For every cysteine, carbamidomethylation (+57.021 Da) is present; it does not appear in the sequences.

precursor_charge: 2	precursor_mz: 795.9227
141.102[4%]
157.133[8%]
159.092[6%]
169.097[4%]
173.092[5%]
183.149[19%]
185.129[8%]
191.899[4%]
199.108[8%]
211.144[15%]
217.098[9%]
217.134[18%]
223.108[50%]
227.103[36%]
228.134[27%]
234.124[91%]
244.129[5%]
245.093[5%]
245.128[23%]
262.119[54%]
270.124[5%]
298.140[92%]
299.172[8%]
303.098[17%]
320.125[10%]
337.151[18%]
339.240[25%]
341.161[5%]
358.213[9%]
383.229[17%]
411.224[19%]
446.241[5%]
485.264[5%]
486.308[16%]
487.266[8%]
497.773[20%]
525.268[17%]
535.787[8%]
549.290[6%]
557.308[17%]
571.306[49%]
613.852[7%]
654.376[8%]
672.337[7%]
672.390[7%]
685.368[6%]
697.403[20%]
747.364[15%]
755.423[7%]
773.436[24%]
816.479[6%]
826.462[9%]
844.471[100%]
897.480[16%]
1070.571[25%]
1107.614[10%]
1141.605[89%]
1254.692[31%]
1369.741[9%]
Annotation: y2 = 223.108 | y3 = 337.151 | y7 = 747.364 | b2 = 245.128 | b3 = 358.213 | b4 = 486.308 | b5 = 672.390 | b6 = 773.436 | b7 = 844.471 | b9 = 1070.571 | b9^2+ = 535.787 | b10 = 1141.605 | b10^2+ = 571.306 | b11 = 1254.692 | y3-17 = 320.125 | b5-18 = 654.376 | b6-18 = 755.423 | b7-18 = 826.462 | a2 = 217.134 | a7 = 816.479 | internal-AP-28 = 141.102 | internal-AI-28 = 157.133 | internal-AP = 169.097 | internal-TA = 173.092 | internal-PI-28 = 183.149 | internal-AI = 185.129 | internal-PE-28 = 199.108 | internal-PI = 211.144 | internal-PE = 227.103 | internal-IN = 228.134 | internal-NF-28 = 234.124 | internal-NF = 262.119 | internal-APE = 298.140 | internal-AIN = 299.172 | internal-PIK = 339.240 | internal-PEAI = 411.224 | internal-AINF = 446.241 | internal-KWTA = 487.266 | internal-PEAIN = 525.268 | internal-PEAINF = 672.337 | internal-PIKWTA = 697.403 | imm(W) = 159.092
Peptide matches:
1. FPIKWTAPEAINFG: confident
Modified residues: none | Molecular formula: C78H111N17O19 | Calculated mass: 1589.8242 Da | Precursor error: +4.2 ppm | Bonds covered: 10 of 13 | Measured neutral mass: 1589.831 Da | Order not shown by the fragments: F1-P2, P8-E9, F13-G14

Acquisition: The peptides were analyzed without enzymatic digestion. Tandem mass spectra were obtained on Q Exactive.